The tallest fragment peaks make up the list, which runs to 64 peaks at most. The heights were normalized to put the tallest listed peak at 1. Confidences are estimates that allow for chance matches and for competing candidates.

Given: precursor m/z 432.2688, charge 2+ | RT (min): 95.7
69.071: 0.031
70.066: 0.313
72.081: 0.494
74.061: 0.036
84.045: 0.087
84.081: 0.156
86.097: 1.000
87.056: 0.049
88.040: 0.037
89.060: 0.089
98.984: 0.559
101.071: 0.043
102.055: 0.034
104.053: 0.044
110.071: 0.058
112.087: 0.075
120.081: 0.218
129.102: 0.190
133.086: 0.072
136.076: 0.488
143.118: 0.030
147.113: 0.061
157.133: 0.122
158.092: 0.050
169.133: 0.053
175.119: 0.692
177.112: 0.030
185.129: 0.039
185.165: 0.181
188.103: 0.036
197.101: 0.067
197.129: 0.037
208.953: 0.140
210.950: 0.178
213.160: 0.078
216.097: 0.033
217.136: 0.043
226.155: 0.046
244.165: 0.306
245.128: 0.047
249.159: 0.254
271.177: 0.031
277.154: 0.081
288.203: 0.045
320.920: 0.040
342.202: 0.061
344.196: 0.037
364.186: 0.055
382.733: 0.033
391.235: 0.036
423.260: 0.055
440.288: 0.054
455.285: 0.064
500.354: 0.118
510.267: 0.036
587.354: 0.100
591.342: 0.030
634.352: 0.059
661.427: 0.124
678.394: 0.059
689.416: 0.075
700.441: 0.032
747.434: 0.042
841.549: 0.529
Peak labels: 86.097 [imm. L/I] | 175.119 [y1] | 72.081 [imm. V] | 185.165 [a2] | 661.427 [a6] | 500.354 [y4] | 213.160 [b2] | 112.087 [imm. R-NH3] | 689.416 [b6] | 634.352 [y5-NH3] | 423.260 [precursor-H2O++] | 364.186 [b3] | 158.092 [y1-NH3] | 288.203 [y2] | 747.434 [y6-NH3] | 382.733 [y6++] | 271.177 [y2-NH3]
Sequences that fit:
  VLELVLR plus a sodium ion in place of a proton (+21.982 Da), site not determined [90%]
Neutral mass: 862.523 Da

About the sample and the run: Species listed for the study: Homo sapiens and Mus musculus. Proteolysis: trypsin. Mass spectrometer used: Q Exactive.